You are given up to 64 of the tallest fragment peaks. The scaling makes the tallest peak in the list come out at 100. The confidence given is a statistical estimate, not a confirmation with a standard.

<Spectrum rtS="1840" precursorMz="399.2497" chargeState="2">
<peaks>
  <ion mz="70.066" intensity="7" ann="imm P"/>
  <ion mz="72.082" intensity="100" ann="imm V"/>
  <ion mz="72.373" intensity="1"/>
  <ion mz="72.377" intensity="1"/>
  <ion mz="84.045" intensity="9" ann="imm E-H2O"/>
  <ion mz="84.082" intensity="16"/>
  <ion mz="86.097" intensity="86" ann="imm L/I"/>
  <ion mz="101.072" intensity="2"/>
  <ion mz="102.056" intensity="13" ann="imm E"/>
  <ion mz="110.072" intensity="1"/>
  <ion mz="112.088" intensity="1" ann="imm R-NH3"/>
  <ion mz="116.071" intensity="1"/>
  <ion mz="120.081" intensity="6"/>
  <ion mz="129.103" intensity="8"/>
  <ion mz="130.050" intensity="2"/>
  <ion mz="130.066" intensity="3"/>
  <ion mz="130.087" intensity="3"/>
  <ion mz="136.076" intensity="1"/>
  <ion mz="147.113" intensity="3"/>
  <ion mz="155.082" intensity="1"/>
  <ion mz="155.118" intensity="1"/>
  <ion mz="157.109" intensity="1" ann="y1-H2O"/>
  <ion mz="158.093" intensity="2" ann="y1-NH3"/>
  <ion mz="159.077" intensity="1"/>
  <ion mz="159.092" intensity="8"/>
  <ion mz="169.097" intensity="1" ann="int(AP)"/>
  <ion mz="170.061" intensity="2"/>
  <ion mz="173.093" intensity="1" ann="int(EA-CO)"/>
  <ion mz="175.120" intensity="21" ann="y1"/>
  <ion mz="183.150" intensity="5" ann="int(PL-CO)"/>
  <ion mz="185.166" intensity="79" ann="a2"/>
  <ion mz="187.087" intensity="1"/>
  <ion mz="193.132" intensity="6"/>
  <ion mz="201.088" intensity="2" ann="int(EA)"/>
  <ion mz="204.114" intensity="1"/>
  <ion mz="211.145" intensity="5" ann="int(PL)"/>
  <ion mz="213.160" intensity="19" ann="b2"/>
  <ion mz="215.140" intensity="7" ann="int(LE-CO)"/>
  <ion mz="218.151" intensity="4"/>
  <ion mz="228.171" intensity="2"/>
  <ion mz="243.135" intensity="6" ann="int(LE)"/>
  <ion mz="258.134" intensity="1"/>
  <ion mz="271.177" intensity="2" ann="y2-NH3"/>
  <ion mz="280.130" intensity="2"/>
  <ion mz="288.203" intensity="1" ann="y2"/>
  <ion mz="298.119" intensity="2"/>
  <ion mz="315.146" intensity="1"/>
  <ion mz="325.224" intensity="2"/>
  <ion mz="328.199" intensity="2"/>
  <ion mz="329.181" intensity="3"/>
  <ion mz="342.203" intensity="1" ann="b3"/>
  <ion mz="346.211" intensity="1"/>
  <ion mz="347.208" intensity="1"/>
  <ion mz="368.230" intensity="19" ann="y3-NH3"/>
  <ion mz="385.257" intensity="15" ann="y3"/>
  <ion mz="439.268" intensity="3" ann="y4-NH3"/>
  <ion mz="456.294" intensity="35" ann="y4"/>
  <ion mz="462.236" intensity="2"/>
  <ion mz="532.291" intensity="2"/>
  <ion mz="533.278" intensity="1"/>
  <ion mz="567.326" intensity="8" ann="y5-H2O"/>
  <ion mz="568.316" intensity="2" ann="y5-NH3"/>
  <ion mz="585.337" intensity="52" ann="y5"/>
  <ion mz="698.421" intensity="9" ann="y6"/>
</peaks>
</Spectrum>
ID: VLEAPLR
How sure: 0.99
PTMs: none; Error: +5.2 ppm; Share of listed intensity explained: 84%; Cleavages seen: 6 of 6; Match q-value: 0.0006; Measured neutral mass: 796.485 Da

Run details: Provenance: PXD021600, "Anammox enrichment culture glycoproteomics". The study covers Candidatus Kuenenia stuttgartensis and Candidatus Brocadia sapporoensis. For digestion, trypsin was used. Mass spectrometer: Q Exactive. Fragmentation method: HCD.